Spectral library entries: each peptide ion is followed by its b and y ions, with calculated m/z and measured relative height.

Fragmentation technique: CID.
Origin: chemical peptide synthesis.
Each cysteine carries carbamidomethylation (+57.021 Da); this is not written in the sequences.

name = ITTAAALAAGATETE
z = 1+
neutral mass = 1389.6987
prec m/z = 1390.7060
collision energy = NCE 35
479.198 | 37 "y4"
529.298 | 55 "b6"
607.257 | 37 "y6"
642.382 | 111 "b7"
678.294 | 204 "y7"
713.419 | 278 "b8"
749.331 | 278 "y8"
784.456 | 518 "b9"
841.478 | 407 "b10"
862.415 | 222 "y9"
912.515 | 999 "b11"
933.452 | 111 "y10"
1004.490 | 92 "y11"
1013.563 | 444 "b12"
1075.527 | 37 "y12"
1142.605 | 740 "b13"
1176.574 | 55 "y13"
1243.653 | 980 "b14"

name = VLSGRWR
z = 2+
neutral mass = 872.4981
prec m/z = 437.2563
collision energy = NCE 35
175.119 | 349 "y1"
213.160 | 372 "b2"
257.161 | 23 "b5^2"
287.664 | 139 "y4^2"
300.192 | 93 "b3"
331.180 | 441 "y5^2"
350.200 | 70 "b6^2"
357.213 | 232 "b4"
361.198 | 372 "y2"
387.722 | 999 "y6^2"
513.314 | 418 "b5"
517.299 | 163 "y3"
574.321 | 232 "y4"
661.353 | 883 "y5"
699.394 | 302 "b6"
774.437 | 93 "y6"

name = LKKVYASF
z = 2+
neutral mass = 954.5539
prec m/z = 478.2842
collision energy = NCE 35
166.086 | 260 "y1"
235.178 | 140 "b4^2"
242.186 | 200 "b2"
253.118 | 370 "y2"
324.155 | 70 "y3"
352.229 | 40 "b6^2"
370.281 | 60 "b3"
395.745 | 370 "b7^2"
421.742 | 200 "y7^2"
469.350 | 999 "b4"
487.219 | 60 "y4"
586.287 | 50 "y5"
632.413 | 180 "b5"
703.450 | 350 "b6"
714.382 | 869 "y6"
790.482 | 270 "b7"
842.477 | 100 "y7"

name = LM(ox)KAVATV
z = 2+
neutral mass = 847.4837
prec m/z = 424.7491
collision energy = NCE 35
219.134 | 666 "y2"
261.127 | 458 "b2"
290.171 | 250 "y3"
315.686 | 42 "b6^2"
366.210 | 916 "b7^2"
368.207 | 62 "y7^2"
389.239 | 187 "y4"
460.277 | 312 "y5"
559.327 | 749 "b5"
588.372 | 999 "y6"
630.364 | 874 "b6"
731.412 | 645 "b7"
735.407 | 270 "y7"

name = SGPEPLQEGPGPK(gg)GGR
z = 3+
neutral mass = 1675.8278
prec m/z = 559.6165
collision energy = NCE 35
242.114 | 10 "b3"
289.162 | 10 "y3"
314.680 | 31 "y5^2"
343.191 | 21 "y6^2"
371.156 | 83 "b4"
391.717 | 73 "y7^2"
420.228 | 83 "y8^2"
468.209 | 21 "b5"
484.749 | 21 "y9^2"
531.300 | 94 "y4"
548.778 | 21 "y10^2"
605.320 | 21 "y11^2"
628.353 | 21 "y5"
653.847 | 999 "y12^2"
685.374 | 10 "y6"
709.352 | 31 "b7"
718.368 | 52 "y13^2"
766.894 | 62 "y14^2"
782.427 | 31 "y7"
838.394 | 10 "b8"
839.448 | 21 "y8"

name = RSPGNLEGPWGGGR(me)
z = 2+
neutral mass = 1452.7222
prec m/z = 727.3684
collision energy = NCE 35
244.140 | 90 "b2"
246.156 | 20 "y2"
341.193 | 60 "b3"
350.680 | 20 "y7^2"
360.199 | 70 "y4"
377.696 | 20 "b7^2"
398.215 | 60 "b4"
406.206 | 30 "b8^2"
415.201 | 120 "y8^2"
454.733 | 50 "b9^2"
471.743 | 30 "y9^2"
512.258 | 100 "b5"
528.765 | 50 "y10^2"
546.278 | 80 "y5"
547.773 | 30 "b10^2"
557.275 | 60 "y11^2"
576.283 | 50 "b11^2"
604.794 | 60 "b12^2"
605.802 | 140 "y12^2"
625.342 | 130 "b6"
633.305 | 390 "b13^2"
643.331 | 160 "y6"
649.318 | 120 "y13^2"
700.353 | 999 "y7"
754.384 | 629 "b7"
811.406 | 130 "b8"
829.395 | 90 "y8"
908.458 | 40 "b9"
942.479 | 80 "y9"
1056.522 | 20 "y10"
1094.538 | 200 "b10"
1113.544 | 70 "y11"
1151.559 | 60 "b11"
1208.581 | 40 "b12"
1210.596 | 280 "y12"
1265.602 | 270 "b13"
1297.628 | 140 "y13"